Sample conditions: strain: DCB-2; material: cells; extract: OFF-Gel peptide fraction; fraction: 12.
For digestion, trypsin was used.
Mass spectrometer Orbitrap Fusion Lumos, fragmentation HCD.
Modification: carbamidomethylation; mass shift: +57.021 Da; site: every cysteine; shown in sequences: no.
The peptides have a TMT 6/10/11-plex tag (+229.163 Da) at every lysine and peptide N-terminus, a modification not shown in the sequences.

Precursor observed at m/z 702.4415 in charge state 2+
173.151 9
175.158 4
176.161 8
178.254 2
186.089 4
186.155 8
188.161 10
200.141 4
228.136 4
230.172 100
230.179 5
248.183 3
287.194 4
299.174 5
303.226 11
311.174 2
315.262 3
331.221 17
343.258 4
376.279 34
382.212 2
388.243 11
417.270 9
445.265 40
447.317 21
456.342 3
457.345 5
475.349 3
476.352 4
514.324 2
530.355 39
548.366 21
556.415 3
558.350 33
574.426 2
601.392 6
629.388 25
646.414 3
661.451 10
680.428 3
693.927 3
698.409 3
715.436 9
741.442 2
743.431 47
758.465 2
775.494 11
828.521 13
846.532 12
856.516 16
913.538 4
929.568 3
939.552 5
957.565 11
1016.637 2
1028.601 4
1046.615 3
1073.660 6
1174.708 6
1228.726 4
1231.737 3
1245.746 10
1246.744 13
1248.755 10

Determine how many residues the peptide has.
Residues: 10.

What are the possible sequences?
TGGIANLTAK
Estimated confidence: 99%

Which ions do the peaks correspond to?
{"230.172": "cleaved tag", "743.431": "b6", "445.265": "b3", "530.355": "y3-H2O", "376.279": "y1", "558.350": "b4", "629.388": "b5", "447.317": "y2", "548.366": "y3", "331.221": "b1", "856.516": "b7", "828.521": "y6-H2O", "846.532": "y6", "388.243": "b2", "303.226": "a1", "775.494": "y5", "957.565": "b8", "661.451": "y4", "715.436": "a6", "417.270": "a3", "601.392": "a5", "1073.660": "y9", "299.174": "int(IAN)", "939.552": "b8-H2O", "186.089": "int(AN)", "228.136": "int(NL)", "1028.601": "b9", "200.141": "int(NL-CO)", "929.568": "a8", "693.927": "parent-NH3²⁺", "1016.637": "y8", "758.465": "y5-NH3"}

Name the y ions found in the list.
y1, y2, y3, y4, y5, y6, y8 and y9.

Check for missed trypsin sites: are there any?
Missed cleavages: none.

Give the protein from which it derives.
Tyrosine--tRNA ligase (tyrS, B8G0N6), residues 325 to 334.

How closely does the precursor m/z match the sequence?
Theoretical m/z = 702.4348, thus error = +9.6 ppm.